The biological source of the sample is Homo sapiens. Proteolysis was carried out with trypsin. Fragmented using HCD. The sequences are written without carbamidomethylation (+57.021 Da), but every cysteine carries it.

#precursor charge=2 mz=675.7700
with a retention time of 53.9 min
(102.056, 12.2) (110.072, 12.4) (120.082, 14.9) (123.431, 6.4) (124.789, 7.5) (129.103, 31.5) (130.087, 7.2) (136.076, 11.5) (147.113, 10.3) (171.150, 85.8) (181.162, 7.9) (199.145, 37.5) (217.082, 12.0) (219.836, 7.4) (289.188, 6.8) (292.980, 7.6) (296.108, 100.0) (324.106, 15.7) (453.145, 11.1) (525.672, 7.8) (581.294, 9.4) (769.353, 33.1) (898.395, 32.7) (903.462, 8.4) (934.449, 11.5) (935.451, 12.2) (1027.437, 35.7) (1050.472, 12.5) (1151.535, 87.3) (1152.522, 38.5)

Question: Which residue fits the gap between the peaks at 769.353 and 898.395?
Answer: Here the gap is 129.042, a match for glutamate (E) with its residue mass of 129.043.

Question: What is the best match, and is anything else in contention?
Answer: CYEEGMYEAAK
Estimated confidence: good, 90%
Also possible: none

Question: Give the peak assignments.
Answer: {"a2": 296.11, "y9": 1027.44, "y7": 769.35, "y8": 898.40, "y1-H2O": 129.10, "b2": 324.11, "imm(E)": 102.06, "imm(Y)": 136.08, "b3": 453.15, "y1": 147.11, "y5": 581.29, "y1-NH3": 130.09, "y3": 289.19}

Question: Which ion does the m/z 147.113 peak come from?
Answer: m/z 147.113 is assigned as y1, that is, the last residue (K), charge 1+.